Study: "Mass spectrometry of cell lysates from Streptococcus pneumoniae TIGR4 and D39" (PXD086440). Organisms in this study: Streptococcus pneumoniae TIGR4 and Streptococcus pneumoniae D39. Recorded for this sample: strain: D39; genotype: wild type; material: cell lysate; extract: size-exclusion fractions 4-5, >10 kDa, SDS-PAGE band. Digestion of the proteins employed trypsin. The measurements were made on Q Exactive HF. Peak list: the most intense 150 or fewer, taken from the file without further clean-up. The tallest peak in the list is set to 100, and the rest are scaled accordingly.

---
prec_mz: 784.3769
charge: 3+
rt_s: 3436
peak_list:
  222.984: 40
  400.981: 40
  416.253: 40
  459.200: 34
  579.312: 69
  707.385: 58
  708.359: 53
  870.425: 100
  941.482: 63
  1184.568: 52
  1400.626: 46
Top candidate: KDYTSDKISENEAYQYAAVR
Confidence in the match: uncertain, 60%
Precursor neutral mass: 2350.109 Da
Peak labels:
707.385 y6
870.425 y15-17^2
941.482 y8
1184.568 y10
1400.626 y12